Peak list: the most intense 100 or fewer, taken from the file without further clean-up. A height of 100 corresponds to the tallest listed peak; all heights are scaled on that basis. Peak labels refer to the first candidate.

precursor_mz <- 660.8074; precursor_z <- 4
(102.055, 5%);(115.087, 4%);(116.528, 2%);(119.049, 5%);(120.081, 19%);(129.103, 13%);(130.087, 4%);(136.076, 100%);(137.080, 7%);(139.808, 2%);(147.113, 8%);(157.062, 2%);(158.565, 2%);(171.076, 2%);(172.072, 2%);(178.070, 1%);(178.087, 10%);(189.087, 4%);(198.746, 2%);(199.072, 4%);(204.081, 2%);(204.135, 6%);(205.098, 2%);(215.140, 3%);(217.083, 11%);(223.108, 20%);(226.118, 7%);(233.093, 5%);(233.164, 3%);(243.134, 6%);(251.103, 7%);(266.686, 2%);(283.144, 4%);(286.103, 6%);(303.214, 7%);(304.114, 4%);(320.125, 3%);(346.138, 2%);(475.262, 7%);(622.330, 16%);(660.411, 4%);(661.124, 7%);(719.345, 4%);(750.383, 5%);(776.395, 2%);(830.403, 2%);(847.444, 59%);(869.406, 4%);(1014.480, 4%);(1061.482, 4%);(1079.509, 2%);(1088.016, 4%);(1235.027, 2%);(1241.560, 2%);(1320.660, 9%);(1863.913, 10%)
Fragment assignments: y1 = 147.113, y2 = 303.214, y4 = 475.262, y5 = 622.330, y6 = 750.383, y7 = 847.444, y17 = 1863.913, b2 = 251.103, y1-H2O = 129.103, y1-NH3 = 130.087, b2-H2O = 233.093, b3-H2O = 320.125, a2 = 223.108, internal-ST-H2O = 171.076, internal-ST = 189.087, internal-SE-H2O = 199.072, internal-FG = 205.098, internal-SE = 217.083, internal-PQ = 226.118, internal-SSE-H2O = 286.103, internal-SSE = 304.114, imm. E = 102.055, imm. F = 120.081, imm. Y = 136.076, imm. Y 13C = 137.080
Shortlist:
- YSSEFYGPFRDAANSTPQFGDRK (fairly confident, 90%)
PTMs: none
Theoretical neutral mass: 2639.2041 Da
Precursor error: -1.4 ppm
Explained intensity: 75%
Cleavages seen: 8 of 22
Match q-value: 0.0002
Source protein: Delta-aminolevulinic acid dehydratase (hemB, P30950)
Protein's organism: Bacillus subtilis

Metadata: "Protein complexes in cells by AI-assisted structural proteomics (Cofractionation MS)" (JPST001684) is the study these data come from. The biological source of the sample is Bacillus subtilis subsp. subtilis str. 168. Sample conditions: strain: 168. The peptides come from proteins digested with trypsin. Acquisition instrument: Q Exactive.